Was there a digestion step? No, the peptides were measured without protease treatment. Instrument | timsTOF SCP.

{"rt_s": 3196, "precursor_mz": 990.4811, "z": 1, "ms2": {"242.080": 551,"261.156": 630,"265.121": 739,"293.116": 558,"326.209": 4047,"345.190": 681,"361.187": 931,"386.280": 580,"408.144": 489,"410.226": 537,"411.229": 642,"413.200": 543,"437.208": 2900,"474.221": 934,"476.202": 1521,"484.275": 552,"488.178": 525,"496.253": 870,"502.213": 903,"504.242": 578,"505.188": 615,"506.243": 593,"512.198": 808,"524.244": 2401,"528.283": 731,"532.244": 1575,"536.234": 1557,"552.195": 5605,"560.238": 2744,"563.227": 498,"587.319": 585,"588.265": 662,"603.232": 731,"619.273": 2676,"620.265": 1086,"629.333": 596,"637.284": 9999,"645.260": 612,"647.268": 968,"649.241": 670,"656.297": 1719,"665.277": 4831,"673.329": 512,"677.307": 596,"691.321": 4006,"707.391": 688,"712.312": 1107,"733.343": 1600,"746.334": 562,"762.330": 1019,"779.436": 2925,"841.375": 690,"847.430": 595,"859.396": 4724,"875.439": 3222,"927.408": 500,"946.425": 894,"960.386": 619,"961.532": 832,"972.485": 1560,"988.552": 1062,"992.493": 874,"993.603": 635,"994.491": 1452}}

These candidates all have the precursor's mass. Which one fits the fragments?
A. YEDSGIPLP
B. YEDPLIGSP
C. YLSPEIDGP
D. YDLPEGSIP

A fits best. Looking at matched b and y ions, we get 7 for A, 4 for B, 1 for C and 2 for D.

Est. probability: 98%
Peak identities: a2 at 265.12, b2 at 293.12, y3 at 326.21, b3 at 408.14, b5 at 552.20, a6 at 637.28, b6-H2O at 647.27, b6 at 665.28, b7 at 762.33, a8 at 847.43, b8 at 875.44, parent-H2O at 972.49